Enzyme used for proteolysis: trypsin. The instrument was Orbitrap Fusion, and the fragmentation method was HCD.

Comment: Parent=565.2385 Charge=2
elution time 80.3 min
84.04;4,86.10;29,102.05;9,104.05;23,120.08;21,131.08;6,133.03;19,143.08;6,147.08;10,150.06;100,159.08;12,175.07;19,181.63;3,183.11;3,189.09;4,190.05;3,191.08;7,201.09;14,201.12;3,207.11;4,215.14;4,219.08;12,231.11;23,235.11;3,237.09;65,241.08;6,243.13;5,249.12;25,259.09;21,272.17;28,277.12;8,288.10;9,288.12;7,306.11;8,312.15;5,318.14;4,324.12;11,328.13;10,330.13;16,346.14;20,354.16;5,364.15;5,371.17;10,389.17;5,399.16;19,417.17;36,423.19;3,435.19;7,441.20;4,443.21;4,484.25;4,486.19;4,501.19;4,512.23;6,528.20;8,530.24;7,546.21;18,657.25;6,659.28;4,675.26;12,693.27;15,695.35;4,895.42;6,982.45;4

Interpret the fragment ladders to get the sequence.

The precursor ion (m/z 565.2385, charge 2+) has a neutral mass of 1128.462 Da.

y ladder, starting at 19.018 for water plus a proton, read from the C-terminus:
y1 150.06: +131.04 = M
y2 237.09: +87.03 = S
y3 324.12: +87.03 = S
The last y ion falls 805.35 short of MH+, which corresponds to an unresolved gap

Here is the b series, read from the N-terminus and starting from a proton (1.007):
b2 277.12: +276.11 = perhaps E + F (order unknown)
b3 364.15: +87.03 = S
b4 435.19: +71.04 = A
b6 693.27: +258.08 = maybe E + E

From b 693.27, y 324.12 and the neutral mass: 113.09 = L/I

Result: {276.11}SA{258.08}LSSM, incomplete where a mass is shown. Leu and Ile weigh the same, so both are written L.

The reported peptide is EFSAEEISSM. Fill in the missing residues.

EF accounts for the 276.11 gap (calc. 276.111).
EE accounts for the 258.08 gap (calc. 258.085).
Calculated mass 1128.465 Da; observed 1128.462 Da.

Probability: 0.99
Ions assigned: 84.04 = E-H2O immonium | 86.10 = L/I immonium | 102.05 = a1 | 104.05 = M immonium | 120.08 = F immonium | 131.08 = int SA-CO | 147.08 = int SS-CO | 150.06 = y1 | 159.08 = int SA | 175.07 = int SS | 183.11 = int IS-H2O | 201.09 = int AE | 201.12 = int IS | 207.11 = int FS-CO | 215.14 = int EI-CO | 219.08 = y2-H2O | 235.11 = int FS | 237.09 = y2 | 241.08 = int EE-H2O | 243.13 = int EI | 249.12 = a2 | 259.09 = int EE | 277.12 = b2 | 306.11 = y3-H2O | 324.12 = y3 | 330.13 = int AEE | 346.14 = b3-H2O | 364.15 = b3 | 435.19 = b4 | 443.21 = int AEEI | 546.21 = b5-H2O | 675.26 = b6-H2O | 693.27 = b6